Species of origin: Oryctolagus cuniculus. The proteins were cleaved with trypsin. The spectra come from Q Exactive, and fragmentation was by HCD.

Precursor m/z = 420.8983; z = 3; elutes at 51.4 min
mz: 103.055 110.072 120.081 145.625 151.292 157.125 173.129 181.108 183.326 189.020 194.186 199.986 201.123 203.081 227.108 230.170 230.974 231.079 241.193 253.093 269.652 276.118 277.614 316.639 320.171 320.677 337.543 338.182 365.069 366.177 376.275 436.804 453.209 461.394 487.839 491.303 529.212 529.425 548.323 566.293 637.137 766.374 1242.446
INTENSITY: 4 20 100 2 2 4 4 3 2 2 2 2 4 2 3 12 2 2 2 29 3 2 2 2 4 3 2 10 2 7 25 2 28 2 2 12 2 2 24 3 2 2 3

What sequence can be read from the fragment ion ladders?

For precursor m/z 420.8983 and charge 3+: neutral mass 1259.673 Da.

y series read C-terminus first; origin at water plus a proton (19.018):
y1 376.275: +357.257 = K(+229.16)
y2 491.303: +115.028 = D
y3 548.323: +57.020 = G
The gap from the last y ion to the whole peptide (MH+) is 712.36, which corresponds to residues left unassigned

Reading from the N-terminal end, the b series starts at a proton (1.007):
b2 201.123: +200.116 = a gap that could be L/I + S, or T + V
b3 338.182: +137.059 = H
b4 453.209: +115.027 = D
b5 566.293: +113.084 = L/I

Given the precursor mass, the b ion at 566.293 and the y ion at 548.323 break bonds that are 147.07 apart: F

Putting the steps together: {200.116}HDLFGDK(tmt). This is not a full sequence. L stands for leucine or isoleucine, which have the same mass.

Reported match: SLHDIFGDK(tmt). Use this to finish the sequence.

SL weighs 200.116, for the gap of 200.116.
Total: 1259.671 Da calculated, 1259.673 Da from the precursor.

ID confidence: 0.99
Fragment annotation: y1 at 376.275, y2 at 491.303, y3 at 548.323, b2 at 201.123, b3 at 338.182, b4 at 453.209, b4²⁺ at 227.108, b5 at 566.293, b3-H2O at 320.171, a2 at 173.129, internal-HD at 253.093, internal-LHD at 366.177, imm H at 110.072, imm F at 120.081, whole tag at 230.170